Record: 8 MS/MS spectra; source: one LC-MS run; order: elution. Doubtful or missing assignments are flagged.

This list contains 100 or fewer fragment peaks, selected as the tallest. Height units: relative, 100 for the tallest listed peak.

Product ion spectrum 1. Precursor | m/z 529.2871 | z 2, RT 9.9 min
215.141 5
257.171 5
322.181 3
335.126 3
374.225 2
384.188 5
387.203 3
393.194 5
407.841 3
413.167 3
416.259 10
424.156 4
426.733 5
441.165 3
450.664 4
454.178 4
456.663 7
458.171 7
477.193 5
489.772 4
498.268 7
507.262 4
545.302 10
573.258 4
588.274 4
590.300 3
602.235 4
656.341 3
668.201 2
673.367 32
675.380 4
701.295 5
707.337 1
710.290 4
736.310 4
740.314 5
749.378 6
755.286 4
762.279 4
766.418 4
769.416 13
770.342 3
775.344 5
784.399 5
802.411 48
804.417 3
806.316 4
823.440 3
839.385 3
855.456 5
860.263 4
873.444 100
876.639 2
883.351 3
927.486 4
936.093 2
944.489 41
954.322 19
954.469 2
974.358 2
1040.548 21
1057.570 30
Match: LAAEQEQLR
Match confidence: 0.99
Matched intensity: 54%
Annotated peaks:
- 393.194: y6-NH3(2+)
- 416.259: y3
- 545.302: y4
- 656.341: y5-NH3
- 673.367: y5
- 784.399: y6-H2O
- 802.411: y6
- 873.444: y7
- 944.489: y8
- 1057.570: precursor

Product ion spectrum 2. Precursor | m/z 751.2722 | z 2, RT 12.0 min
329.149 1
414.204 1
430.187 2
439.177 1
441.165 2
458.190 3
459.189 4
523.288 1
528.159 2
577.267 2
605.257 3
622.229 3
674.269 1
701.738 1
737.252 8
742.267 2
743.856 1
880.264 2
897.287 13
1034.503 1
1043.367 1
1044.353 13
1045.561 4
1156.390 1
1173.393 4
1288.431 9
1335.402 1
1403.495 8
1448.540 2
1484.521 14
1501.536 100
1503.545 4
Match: VNDEFC[Carbamidomethyl]DC[Carbamidomethyl]DDGR
Match confidence: 0.99
Matched intensity: 78%
Annotated peaks:
- 329.149: b3
- 441.165: b4-NH3
- 458.190: b4
- 577.267: a5
- 605.257: b5
- 622.229: y5
- 701.738: y11(2+)
- 737.252: y6
- 742.267: precursor-H2O(2+)
- 880.264: y7-NH3
- 897.287: y7
- 1044.353: y8
- 1156.390: y9-NH3
- 1173.393: y9
- 1288.431: y10
- 1501.536: precursor

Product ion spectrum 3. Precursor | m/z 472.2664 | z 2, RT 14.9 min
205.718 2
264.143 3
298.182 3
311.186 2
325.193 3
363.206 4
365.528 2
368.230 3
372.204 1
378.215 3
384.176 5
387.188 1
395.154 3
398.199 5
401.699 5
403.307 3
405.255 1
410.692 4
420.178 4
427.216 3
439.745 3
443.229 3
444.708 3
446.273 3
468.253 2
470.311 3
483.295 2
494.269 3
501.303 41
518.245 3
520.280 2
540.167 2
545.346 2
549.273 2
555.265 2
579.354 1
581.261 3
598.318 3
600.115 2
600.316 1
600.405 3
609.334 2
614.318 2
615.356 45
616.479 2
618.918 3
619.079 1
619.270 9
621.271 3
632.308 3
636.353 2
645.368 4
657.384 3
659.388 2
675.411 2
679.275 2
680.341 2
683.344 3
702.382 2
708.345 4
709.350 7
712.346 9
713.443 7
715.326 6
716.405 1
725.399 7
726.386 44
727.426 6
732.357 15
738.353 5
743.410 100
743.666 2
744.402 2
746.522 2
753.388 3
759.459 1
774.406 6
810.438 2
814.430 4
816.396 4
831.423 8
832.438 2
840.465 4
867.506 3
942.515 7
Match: SLQNPLGSK
Match confidence: 0.80
Lower-ranked matches: other, 0.20
Annotated peaks:
- 363.206: y7-H2O(2+)
- 372.204: y7(2+)
- 443.229: b4
- 483.295: y5-H2O
- 501.303: y5
- 598.318: y6-NH3
- 615.356: y6
- 725.399: y7-H2O
- 726.386: y7-NH3
- 743.410: y7

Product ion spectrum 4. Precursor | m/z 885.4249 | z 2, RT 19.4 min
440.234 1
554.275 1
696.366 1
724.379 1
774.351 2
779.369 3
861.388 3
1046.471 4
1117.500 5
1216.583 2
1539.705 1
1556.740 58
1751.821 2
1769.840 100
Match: NVPGWVAGQSPYHSDR
Match confidence: 0.90
Matched intensity: 96%
Annotated peaks:
- 440.234: internal-VPGW
- 554.275: b5
- 724.379: b7
- 774.351: y6
- 861.388: y7
- 1046.471: y9
- 1117.500: y10
- 1216.583: y11
- 1539.705: y14-NH3
- 1556.740: y14
- 1769.840: precursor

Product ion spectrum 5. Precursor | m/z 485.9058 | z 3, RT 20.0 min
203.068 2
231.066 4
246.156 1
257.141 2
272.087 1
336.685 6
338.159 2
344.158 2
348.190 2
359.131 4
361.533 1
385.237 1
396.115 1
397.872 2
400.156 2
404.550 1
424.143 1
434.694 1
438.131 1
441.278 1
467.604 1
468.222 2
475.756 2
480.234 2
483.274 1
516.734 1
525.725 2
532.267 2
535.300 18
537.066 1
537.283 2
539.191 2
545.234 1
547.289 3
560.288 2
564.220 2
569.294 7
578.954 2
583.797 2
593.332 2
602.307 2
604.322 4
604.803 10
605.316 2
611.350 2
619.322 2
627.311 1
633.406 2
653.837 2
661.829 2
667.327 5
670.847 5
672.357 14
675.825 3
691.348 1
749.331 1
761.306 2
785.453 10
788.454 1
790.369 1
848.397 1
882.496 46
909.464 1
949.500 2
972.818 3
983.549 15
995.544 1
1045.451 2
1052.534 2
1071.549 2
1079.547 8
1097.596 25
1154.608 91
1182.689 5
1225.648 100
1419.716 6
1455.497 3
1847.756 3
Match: DDAGNTPLHFAAAR
Match confidence: 0.99
Matched intensity: 74%
Annotated peaks:
- 203.068: a2
- 246.156: y2
- 336.685: y6(2+)
- 344.158: internal-AGNT
- 480.234: precursor-NH3(3+)
- 483.274: y9-H2O(2+)
- 535.300: y5
- 569.294: y11-NH3(2+)
- 604.322: y12-H2O(2+)
- 604.803: y12-NH3(2+)
- 661.829: y13-H2O(2+)
- 670.847: y13(2+)
- 672.357: y6
- 785.453: y7
- 882.496: y8
- 983.549: y9
- 1097.596: y10
- 1154.608: y11
- 1225.648: y12

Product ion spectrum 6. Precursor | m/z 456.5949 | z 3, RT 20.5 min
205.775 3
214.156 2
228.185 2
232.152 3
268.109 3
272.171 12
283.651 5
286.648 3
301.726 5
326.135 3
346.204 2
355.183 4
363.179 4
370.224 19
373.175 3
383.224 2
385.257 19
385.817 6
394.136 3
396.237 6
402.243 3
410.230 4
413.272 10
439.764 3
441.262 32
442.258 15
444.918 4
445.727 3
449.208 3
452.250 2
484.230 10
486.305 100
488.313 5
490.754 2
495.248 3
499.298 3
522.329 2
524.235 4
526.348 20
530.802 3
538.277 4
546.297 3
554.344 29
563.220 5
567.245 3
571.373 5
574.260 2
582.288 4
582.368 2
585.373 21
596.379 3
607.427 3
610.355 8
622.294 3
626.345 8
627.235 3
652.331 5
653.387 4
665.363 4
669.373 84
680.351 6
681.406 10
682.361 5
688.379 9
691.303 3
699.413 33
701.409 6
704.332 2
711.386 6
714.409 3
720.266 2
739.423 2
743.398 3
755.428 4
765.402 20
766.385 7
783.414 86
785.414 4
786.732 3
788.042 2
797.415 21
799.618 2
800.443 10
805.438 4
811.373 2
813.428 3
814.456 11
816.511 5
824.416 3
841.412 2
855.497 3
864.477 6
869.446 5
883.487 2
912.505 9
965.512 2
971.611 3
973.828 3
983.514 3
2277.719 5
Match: RVNALDNVTIPR
Match confidence: 0.99
Matched intensity: 63%
Annotated peaks:
- 228.185: a2
- 272.171: y2
- 370.224: b3
- 385.257: y3
- 441.262: b4
- 486.305: y4
- 526.348: a5
- 554.344: b5
- 585.373: y5
- 652.331: b6-NH3
- 669.373: b6
- 681.406: y6-H2O
- 699.413: y6
- 765.402: b7-H2O
- 766.385: b7-NH3
- 783.414: b7
- 797.415: y7-NH3
- 814.456: y7
- 864.477: b8-H2O
- 965.512: b9-H2O
- 983.514: b9

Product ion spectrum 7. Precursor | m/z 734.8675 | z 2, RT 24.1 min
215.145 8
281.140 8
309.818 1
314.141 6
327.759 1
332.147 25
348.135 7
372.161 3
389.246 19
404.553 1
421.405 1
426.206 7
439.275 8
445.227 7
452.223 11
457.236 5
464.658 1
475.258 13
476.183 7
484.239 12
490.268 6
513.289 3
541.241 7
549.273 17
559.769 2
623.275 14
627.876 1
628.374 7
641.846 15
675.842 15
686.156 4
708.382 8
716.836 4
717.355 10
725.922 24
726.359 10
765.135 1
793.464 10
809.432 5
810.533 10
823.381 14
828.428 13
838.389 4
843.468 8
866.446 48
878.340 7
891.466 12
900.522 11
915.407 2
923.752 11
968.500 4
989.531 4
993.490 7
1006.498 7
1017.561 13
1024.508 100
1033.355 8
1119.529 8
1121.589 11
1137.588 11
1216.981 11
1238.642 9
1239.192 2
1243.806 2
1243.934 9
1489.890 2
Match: TETIGTGTFDTVAR
Match confidence: 0.90
Matched intensity: 37%
Annotated peaks:
- 332.147: b3
- 445.227: b4
- 484.239: y9(2+)
- 675.842: y13-NH3(2+)
- 726.359: precursor-NH3(2+)
- 866.446: y8
- 1006.498: y10-H2O
- 1024.508: y10
- 1137.588: y11
- 1238.642: y12

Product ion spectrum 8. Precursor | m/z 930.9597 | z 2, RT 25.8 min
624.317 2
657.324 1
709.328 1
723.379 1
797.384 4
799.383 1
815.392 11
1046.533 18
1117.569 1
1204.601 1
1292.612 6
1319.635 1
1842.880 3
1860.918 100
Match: IGVSNADSAPPEVNSFTR
Match confidence: 0.90
Matched intensity: 93%
Annotated peaks:
- 624.317: y5
- 657.324: b7
- 723.379: y6
- 797.384: b9-H2O
- 815.392: b9
- 1046.533: y9
- 1117.569: y10
- 1204.601: y11
- 1319.635: y12
- 1860.918: precursor

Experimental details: The biological source of the sample is Phytophthora nicotianae. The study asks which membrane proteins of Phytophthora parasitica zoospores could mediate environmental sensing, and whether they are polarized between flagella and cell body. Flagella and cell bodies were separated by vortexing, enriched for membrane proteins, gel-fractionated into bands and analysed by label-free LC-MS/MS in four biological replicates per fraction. Experimental condition: material: zoospore flagella membrane fraction; time: zoospore stage; medium: V8 liquid medium, then 2% water agar for 7 days, zoospores released in water; extract: membrane-enriched (Mem-PER), SDS-PAGE gel band in-gel tryptic digest. The digestion used trypsin. The data come from timsTOF Pro.